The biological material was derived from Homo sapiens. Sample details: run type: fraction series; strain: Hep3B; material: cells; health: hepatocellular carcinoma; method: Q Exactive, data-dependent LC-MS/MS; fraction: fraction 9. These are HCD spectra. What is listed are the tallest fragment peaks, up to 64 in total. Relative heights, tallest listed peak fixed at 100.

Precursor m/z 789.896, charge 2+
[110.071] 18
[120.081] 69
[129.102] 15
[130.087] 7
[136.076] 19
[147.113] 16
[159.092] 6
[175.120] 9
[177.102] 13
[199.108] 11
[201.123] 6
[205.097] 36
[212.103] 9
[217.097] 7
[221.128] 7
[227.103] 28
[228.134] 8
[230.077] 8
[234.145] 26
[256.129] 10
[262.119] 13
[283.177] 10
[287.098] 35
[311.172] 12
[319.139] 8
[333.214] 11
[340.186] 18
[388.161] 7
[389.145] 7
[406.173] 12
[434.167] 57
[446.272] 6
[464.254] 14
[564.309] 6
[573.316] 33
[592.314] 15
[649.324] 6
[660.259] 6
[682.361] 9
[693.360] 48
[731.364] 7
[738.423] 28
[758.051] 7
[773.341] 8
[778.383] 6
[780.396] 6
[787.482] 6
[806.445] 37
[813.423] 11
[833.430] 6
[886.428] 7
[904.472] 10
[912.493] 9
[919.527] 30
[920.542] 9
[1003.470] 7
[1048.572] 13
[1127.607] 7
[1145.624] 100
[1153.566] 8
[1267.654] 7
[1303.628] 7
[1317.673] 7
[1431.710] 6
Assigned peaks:
147.11  y1 +K
234.15  y2 +S
333.21  y3 +V
464.25  y4 +M
592.31  y5 +Q
693.36  y6 +T
806.45  y7 +L
919.53  y8 +L
1048.57  y9 +E
1145.62  y10 +P
573.32  y10++
1317.67  y12 +GN(+0.98)
1431.71  y14 +GG
205.10  b2 +FG
262.12  b3 +G
319.14  b4 +G
434.17  b5 +N(+0.98)
660.26  b7 +PE
773.34  b8 +L
886.43  b9 +L
129.10  y1-H2O
130.09  y1-NH3
1127.61  y10-H2O
564.31  y10-H2O++
177.10  a2
406.17  a5
199.11  internal-PE-CO
227.10  internal-PE
230.08  internal-GGN(+0.98)
287.10  internal-GGGN(+0.98)
340.19  internal-PEL
120.08  imm(F)
Suggested sequence: FGGGN(+0.98)PELLTQMVSK
Certainty: 0.99
Modifications: deamidation on N5
Elemental formula: C69H111N17O23S
Calculated mass: 1577.7759 Da
Bonds covered: 14 of 14
Measured neutral mass: 1577.777 Da